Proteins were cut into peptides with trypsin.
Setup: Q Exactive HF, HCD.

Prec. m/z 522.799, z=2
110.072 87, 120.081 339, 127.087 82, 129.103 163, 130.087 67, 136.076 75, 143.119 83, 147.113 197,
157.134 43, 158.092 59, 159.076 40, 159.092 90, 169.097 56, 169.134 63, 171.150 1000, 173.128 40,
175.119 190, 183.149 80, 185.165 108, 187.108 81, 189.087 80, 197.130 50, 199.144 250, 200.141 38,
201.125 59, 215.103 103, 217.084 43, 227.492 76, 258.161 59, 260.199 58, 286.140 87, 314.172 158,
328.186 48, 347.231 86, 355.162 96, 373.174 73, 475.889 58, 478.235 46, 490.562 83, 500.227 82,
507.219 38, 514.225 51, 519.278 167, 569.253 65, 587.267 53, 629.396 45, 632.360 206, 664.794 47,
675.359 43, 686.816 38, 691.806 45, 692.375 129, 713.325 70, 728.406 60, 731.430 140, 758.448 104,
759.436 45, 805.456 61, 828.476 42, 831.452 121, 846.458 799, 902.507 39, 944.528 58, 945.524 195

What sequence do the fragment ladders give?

The precursor's neutral mass is 1043.583 Da, given m/z 522.799 and charge 2+.

The y ladder begins at 19.018 (water plus a proton) and is read from the C-terminus:
y1 147.113: +128.095 = K
y2 260.199: +113.086 = L/I
y3 347.231: +87.032 = S
y4 519.278: +172.047 = D(+57.02)
y5 632.360: +113.082 = L/I
y6 731.430: +99.070 = V
y7 846.458: +115.028 = D
y8 945.524: +99.066 = V
Intact peptide (MH+) less the final y ion: 99.07 = V

From the N-terminus, the b series, with one proton (1.007) as its origin:
b2 199.144: +198.137 = maybe V + V
b3 314.172: +115.028 = D

The peptide that matches is VVDVLD[+57.0215]SIK, with a calculated mass of 1043.586 Da. Telling L from I takes more than these masses.

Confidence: 90%
Identified fragments: 129.103 y1-H2O, 130.087 y1-NH3, 147.113 y1, 171.150 a2, 173.128 internal SI-CO, 187.108 internal VD-CO, 199.144 b2, 201.125 internal SI, 215.103 internal VD, 260.199 y2, 286.140 internal LD[+57.0215], 314.172 b3, 328.186 internal DVL, 347.231 y3, 355.162 internal LD[+57.0215]S-H2O, 373.174 internal LD[+57.0215]S, 519.278 y4, 632.360 y5, 731.430 y6, 846.458 y7, 945.524 y8